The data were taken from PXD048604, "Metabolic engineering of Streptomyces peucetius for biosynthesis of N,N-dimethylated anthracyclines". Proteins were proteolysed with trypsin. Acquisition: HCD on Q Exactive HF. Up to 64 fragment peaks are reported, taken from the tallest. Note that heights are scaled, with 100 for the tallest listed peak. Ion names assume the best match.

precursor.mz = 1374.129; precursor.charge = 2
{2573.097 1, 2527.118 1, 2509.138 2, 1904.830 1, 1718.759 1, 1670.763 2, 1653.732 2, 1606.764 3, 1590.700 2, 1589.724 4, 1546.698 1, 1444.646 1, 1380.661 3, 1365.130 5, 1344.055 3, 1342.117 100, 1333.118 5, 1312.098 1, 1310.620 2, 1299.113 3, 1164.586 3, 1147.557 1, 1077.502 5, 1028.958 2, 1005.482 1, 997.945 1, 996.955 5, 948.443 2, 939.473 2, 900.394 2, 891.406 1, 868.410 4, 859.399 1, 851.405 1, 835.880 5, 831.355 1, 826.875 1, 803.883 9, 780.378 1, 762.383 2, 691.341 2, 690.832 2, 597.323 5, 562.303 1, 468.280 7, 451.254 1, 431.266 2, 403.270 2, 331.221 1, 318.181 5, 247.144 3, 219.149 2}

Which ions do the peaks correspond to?
parent-64^2	1342.12
y15-64^2	803.88
y3	468.28
y4	597.32
y19-64^2	996.96
b3	318.18
b10	1077.50
y15^2	835.88
parent-18^2	1365.13
y15-64	1606.76
b2	247.14
y11-64	1164.59
y13-64	1380.66
b6	691.34
y19^2	1028.96
b4	431.27
b9	948.44
b15	1590.70
b24-64	2509.14
y8	939.47
y15-17	1653.73
a2	219.15
y16^2	900.39
a4	403.27
b7	762.38
y15	1670.76
b5	562.30
y13	1444.65
y3-17	451.25
y2	331.22
y7-17	851.41
y15-18^2	826.88
y16-18^2	891.41
y6-17	780.38
b24	2573.10

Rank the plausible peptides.
FVALMEAGEEPESEAAM(ox)AAAEEHRR
Confidence: 0.99

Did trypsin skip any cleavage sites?
The missed-cleavage count is 1, with no cut after R24.

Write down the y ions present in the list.
y2, y3, y4, y8, y13, y15, y16 and y19.

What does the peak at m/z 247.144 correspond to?
At m/z 247.144: b2, corresponding to the first 2 residues (FV), charge 1+.